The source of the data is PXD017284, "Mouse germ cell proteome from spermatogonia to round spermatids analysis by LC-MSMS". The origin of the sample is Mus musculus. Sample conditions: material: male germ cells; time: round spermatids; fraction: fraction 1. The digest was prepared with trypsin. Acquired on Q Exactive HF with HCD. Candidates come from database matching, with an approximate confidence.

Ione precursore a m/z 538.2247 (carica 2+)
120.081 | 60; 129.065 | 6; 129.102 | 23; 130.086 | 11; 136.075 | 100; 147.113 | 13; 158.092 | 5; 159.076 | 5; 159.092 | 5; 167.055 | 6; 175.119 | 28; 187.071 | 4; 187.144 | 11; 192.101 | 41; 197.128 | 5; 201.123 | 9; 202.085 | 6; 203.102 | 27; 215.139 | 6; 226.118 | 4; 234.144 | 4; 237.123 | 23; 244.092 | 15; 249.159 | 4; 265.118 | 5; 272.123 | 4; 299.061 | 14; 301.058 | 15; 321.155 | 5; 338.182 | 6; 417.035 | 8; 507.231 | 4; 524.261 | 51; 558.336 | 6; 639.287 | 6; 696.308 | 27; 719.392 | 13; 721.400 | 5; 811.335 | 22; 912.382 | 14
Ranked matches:
#1 YTDGN(+0.98)WYR: very high, 99%
PTMs: deamidation on N5
Molecular formula: C49H62N12O16
Explained intensity: 48%
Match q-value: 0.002
Source protein: Tudor domain-containing protein 6 (Tdrd6, P61407)
Protein positions: 1049-1056
Protein's organism: Mus musculus
Observed mass: 1074.435 Da
Peak assignments:
- y_1, 175.119
- y_2, 338.182
- y_3, 524.261
- y_4, 639.287
- y_5, 696.308
- y_6, 811.335
- y_7, 912.382
- b_2, 265.118
- y_1-NH3, 158.092
- y_2-NH3, 321.155
- y_3-NH3, 507.231
- a_2, 237.123
- imm Y, 136.075
- imm W, 159.092